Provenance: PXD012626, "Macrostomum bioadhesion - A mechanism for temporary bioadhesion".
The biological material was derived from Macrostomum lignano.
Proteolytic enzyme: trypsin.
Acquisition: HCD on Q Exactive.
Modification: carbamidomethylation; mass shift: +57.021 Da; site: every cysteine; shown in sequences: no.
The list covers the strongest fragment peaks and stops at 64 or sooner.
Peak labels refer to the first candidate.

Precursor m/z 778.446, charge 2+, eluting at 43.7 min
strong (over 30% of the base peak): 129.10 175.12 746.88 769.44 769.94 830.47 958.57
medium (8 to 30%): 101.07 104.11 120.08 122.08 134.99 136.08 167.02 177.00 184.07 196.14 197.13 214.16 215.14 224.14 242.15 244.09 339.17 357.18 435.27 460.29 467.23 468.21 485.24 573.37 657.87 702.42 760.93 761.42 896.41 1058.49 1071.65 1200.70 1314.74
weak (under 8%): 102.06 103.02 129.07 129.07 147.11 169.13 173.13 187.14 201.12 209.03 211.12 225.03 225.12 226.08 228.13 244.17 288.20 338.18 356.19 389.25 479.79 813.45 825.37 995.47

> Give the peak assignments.
y1 at 175.12; y2 at 288.20; y3 at 389.25; y4 at 460.29; y5 at 573.37; y6 at 702.42; y7 at 830.47; y8 at 958.57; y8++ at 479.79; y9 at 1071.65; y10 at 1200.70; y11 at 1314.74; y11++ at 657.87; b2 at 242.15; b3 at 356.19; b4 at 485.24; y7-NH3 at 813.45; b2-H2O at 224.14; b2-NH3 at 225.12; b3-H2O at 338.18; b3-NH3 at 339.17; b4-H2O at 467.23; b4-NH3 at 468.21; a1 at 101.07; a2 at 214.16; p-H2O++ at 769.44; p-NH3++ at 769.94; TL-CO internal at 187.14; TL-H2O internal at 197.13; TL internal at 215.14; NE-H2O internal at 226.08; LN internal at 228.13; NE internal at 244.09; LNE internal at 357.18; immonium E at 102.06

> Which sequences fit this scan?
- QLNELKQELATLR (very high, 99%)

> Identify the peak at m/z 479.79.
m/z 479.79 corresponds to y8++, i.e. the last 8 residues (KQELATLR), charge 2+.